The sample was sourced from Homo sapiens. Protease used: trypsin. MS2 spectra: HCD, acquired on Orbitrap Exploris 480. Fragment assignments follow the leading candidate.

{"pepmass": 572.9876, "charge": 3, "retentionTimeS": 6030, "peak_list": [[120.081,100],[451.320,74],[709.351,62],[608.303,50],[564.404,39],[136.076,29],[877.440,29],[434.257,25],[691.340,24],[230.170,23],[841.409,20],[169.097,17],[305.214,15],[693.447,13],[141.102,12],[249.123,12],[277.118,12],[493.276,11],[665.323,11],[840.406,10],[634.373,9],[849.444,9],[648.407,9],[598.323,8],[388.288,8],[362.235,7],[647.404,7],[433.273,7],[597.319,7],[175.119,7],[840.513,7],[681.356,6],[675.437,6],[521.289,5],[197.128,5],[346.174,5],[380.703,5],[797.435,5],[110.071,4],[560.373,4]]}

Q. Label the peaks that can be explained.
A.
120.081	imm. F
141.102	int PA-CO
169.097	int PA
249.123	int FE-CO
277.118	int FE
305.214	whole tag
362.235	b1
451.320	y1
493.276	b2
564.404	y2
608.303	b3
675.437	y3-H2O
681.356	a4
691.340	b4-H2O
693.447	y3
709.351	b4
840.513	y4
849.444	a6
877.440	b6

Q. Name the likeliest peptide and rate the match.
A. [TMTpro]-GMDTPAFELK[TMTpro] (very high, 99%)

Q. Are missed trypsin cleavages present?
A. It has none.

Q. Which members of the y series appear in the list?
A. y1, y2, y3 and y4.

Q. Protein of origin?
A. Histidine--tRNA ligase, mitochondrial (HARS2, P49590), residues 92 to 101.